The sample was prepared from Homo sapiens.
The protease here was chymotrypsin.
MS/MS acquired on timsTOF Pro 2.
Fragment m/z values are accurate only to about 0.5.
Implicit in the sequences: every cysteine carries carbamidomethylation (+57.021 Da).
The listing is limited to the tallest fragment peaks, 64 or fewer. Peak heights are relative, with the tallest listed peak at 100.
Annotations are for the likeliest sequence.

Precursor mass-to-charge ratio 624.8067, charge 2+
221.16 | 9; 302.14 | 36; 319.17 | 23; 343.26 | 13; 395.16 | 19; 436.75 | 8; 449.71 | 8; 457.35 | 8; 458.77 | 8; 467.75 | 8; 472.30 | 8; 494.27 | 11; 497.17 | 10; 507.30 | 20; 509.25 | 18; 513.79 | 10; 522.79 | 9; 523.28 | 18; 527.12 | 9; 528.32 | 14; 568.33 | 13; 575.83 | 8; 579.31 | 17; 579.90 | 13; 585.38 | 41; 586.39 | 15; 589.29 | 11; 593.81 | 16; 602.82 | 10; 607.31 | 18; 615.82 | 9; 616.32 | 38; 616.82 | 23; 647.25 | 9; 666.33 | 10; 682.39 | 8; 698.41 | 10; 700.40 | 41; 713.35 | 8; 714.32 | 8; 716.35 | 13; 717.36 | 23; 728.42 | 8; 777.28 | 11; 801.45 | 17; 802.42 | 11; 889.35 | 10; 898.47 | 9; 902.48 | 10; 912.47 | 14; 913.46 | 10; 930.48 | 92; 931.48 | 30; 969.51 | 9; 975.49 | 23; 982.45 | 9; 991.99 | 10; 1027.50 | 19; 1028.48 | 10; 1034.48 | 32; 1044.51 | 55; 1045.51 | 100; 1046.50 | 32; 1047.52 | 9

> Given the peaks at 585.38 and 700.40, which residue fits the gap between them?
The separation is 115.02, consistent with aspartate (D) at residue mass 115.03.

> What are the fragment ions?
319.17,y2
1034.48,y8
343.26,b3
585.38,b5
700.40,b6
801.45,b7
930.48,b8
1044.51,b9
302.14,y2-NH3
647.25,y5-NH3
889.35,y7-NH3
568.33,b5-NH3
682.39,b6-H2O
912.47,b8-H2O
1027.50,b9-NH3
615.82,prec-H2O++
586.39,b5 isotope
802.42,b7 isotope
931.48,b8 isotope
1028.48,b9-NH3 isotope

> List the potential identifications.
{"TLKLEDTENW": 0.98}

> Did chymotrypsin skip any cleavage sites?
missed=2; after L2 and L4.

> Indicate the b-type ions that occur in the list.
b3, b5, b6, b7, b8 and b9.